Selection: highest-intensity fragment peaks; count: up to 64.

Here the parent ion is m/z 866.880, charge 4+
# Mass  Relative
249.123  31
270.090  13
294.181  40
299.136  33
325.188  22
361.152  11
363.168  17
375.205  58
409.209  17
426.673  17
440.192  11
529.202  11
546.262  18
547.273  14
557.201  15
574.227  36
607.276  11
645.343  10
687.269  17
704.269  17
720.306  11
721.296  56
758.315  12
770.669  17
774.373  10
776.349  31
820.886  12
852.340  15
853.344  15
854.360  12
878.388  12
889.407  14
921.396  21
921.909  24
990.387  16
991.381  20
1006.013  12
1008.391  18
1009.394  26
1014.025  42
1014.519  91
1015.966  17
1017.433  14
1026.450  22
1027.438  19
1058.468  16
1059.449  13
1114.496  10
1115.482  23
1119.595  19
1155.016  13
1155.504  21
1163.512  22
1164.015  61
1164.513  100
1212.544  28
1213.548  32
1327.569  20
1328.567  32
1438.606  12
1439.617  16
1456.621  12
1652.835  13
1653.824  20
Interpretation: C(cam)GENLFMSSIPNSWSDAIQN(deam)WHDEVHDFK 0.95
Modifications: carbamidomethylation on C1 and deamidation on N20
Molecular formula: C152H214N40O50S2
Theoretical neutral mass: 3463.4874 Da
Intensity explained: 44%
Bond coverage: 14 of 28
Order taken from the database: C1-L5, S8-I10, P11-W14, S15-Q19, F28-K29
Peaks accounted for:
294.181  y2
409.209  y3
546.262  y4
645.343  y5
774.373  y6
889.407  y7
1026.450  y8
1212.544  y9
1327.569  y10
921.396  y15++
1163.512  y19++
574.227  b5
721.296  b6
852.340  b7
1438.606  y11-NH3
776.349  y12-NH3++
557.201  b5-NH3
704.269  b6-NH3
1008.391  b9-H2O
1155.504  prec+++
299.136  int. PNS
325.188  int. IPN
361.152  int. SWS
375.205  int. NLF
687.269  int. PNSWSD
853.344  b7 isotope
1213.548  y9 isotope
1439.617  y11-NH3 isotope

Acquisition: Source organism: Equus caballus. Sample conditions: material: seminal plasma. The digesting enzyme was trypsin. Which instrument and fragmentation? Q Exactive HF and HCD.